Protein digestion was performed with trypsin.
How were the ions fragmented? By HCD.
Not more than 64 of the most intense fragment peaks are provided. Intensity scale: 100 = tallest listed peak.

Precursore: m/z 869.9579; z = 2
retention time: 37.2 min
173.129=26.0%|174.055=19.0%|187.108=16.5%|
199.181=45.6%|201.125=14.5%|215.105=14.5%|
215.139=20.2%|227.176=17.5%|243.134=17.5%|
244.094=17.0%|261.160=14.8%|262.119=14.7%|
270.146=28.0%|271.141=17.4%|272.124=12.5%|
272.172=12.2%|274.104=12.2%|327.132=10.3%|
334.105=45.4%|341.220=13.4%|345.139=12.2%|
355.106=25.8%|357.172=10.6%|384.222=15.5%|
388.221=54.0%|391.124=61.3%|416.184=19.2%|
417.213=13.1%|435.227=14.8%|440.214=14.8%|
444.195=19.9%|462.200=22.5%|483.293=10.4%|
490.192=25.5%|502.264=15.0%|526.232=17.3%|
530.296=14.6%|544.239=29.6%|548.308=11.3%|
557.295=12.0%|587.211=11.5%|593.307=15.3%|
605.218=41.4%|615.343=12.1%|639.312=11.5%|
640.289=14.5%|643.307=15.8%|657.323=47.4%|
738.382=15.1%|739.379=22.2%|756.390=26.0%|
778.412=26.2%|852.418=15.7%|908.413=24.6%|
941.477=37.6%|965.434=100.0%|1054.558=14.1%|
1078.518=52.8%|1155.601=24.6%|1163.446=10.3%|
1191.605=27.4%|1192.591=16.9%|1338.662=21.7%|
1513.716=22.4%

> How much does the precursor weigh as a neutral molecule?
Using (m/z − 1.00728) × 2, the mass is 1737.901 Da.

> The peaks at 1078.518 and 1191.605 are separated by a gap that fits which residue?
The two peaks differ by 113.087; this matches leucine or isoleucine (L/I), residue mass 113.084.

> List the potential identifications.
ISSLFLIGGEEGTYPR (99%)

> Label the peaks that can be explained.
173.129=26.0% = a2|174.055=19.0% = n/a|187.108=16.5% = n/a|
199.181=45.6% = n/a|201.125=14.5% = b2|215.105=14.5% = n/a|
215.139=20.2% = n/a|227.176=17.5% = n/a|243.134=17.5% = n/a|
244.094=17.0% = int(GGE)|261.160=14.8% = n/a|262.119=14.7% = n/a|
270.146=28.0% = b3-H2O|271.141=17.4% = n/a|272.124=12.5% = n/a|
272.172=12.2% = y2|274.104=12.2% = n/a|327.132=10.3% = n/a|
334.105=45.4% = n/a|341.220=13.4% = int(LIGG)|345.139=12.2% = n/a|
355.106=25.8% = n/a|357.172=10.6% = n/a|384.222=15.5% = n/a|
388.221=54.0% = n/a|391.124=61.3% = n/a|416.184=19.2% = n/a|
417.213=13.1% = n/a|435.227=14.8% = int(SSLF)|440.214=14.8% = n/a|
444.195=19.9% = n/a|462.200=22.5% = n/a|483.293=10.4% = n/a|
490.192=25.5% = n/a|502.264=15.0% = n/a|526.232=17.3% = n/a|
530.296=14.6% = b5-H2O|544.239=29.6% = n/a|548.308=11.3% = b5|
557.295=12.0% = n/a|587.211=11.5% = n/a|593.307=15.3% = y5|
605.218=41.4% = n/a|615.343=12.1% = n/a|639.312=11.5% = n/a|
640.289=14.5% = n/a|643.307=15.8% = n/a|657.323=47.4% = n/a|
738.382=15.1% = n/a|739.379=22.2% = n/a|756.390=26.0% = n/a|
778.412=26.2% = n/a|852.418=15.7% = n/a|908.413=24.6% = y8|
941.477=37.6% = n/a|965.434=100.0% = y9|1054.558=14.1% = n/a|
1078.518=52.8% = y10|1155.601=24.6% = n/a|1163.446=10.3% = n/a|
1191.605=27.4% = y11|1192.591=16.9% = n/a|1338.662=21.7% = y12|
1513.716=22.4% = n/a
Likely also present: LLDNETLYYLNPSGK (2+, m/z 870.45): 227.18 is b2, 388.22 is y4, 502.26 is y5, 615.34 is y6, 778.41 is y7, 941.48 is y8, 1054.56 is y9, 1155.60 is y10, 1513.72 is y13